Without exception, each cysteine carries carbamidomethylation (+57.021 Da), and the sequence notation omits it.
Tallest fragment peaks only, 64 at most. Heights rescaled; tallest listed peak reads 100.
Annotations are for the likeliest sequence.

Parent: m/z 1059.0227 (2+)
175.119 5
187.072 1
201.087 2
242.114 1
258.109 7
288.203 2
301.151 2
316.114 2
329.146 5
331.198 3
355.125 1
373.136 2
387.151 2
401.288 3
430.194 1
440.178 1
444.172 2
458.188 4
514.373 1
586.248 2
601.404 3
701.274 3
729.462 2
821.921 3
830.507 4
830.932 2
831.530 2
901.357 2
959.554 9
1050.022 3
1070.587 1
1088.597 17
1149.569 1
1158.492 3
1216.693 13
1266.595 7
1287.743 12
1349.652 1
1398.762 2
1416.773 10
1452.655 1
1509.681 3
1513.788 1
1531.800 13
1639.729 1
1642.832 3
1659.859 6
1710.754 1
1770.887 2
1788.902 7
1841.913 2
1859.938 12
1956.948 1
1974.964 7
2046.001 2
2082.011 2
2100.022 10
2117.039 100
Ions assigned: [(175.119, "y1"), (187.072, "AD internal"), (201.087, "AE internal"), (258.109, "b3"), (288.203, "y2"), (301.151, "a4"), (316.114, "DAE internal"), (329.146, "b4"), (355.125, "EQD-H2O internal"), (373.136, "EQD internal"), (387.151, "ADAE internal"), (401.288, "y3"), (430.194, "a5"), (440.178, "b5-H2O"), (444.172, "DAEQ internal"), (458.188, "b5"), (514.373, "y4"), (586.248, "b6"), (601.404, "y5"), (701.274, "b7"), (729.462, "y6"), (821.921, "y14-NH3²⁺"), (830.507, "y7"), (901.357, "b9"), (959.554, "y8"), (1050.022, "precursor-H2O²⁺"), (1070.587, "y9-H2O"), (1088.597, "y9"), (1158.492, "b11"), (1216.693, "y10"), (1398.762, "y12-H2O"), (1416.773, "y12"), (1513.788, "y13-H2O"), (1531.800, "y13"), (1642.832, "y14-NH3"), (1659.859, "y14"), (1770.887, "y15-H2O"), (1788.902, "y15"), (1841.913, "y16-H2O"), (1859.938, "y16"), (1956.948, "y17-H2O"), (1974.964, "y17"), (2046.001, "y18"), (2117.039, "precursor")]
Candidates, best first:
1. AADAEQDEAKEETQSLLLR 99%
Mods: none
Formula: C87H145N25O36
Theoretical neutral mass: 2116.0284 Da
Protein match: Serine--tRNA ligase (serS, A0ABY3Z2B6)
Measured neutral mass: 2116.031 Da

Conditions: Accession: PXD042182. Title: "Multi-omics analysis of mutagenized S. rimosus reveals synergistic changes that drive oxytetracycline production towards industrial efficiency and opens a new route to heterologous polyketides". Biological source: Streptomyces rimosus subsp. rimosus. Sample conditions: material: cells. Digest: trypsin. Spectrometer: Q Exactive HF. Fragment peaks have been charge-reduced to 1+ wherever their charge could be determined.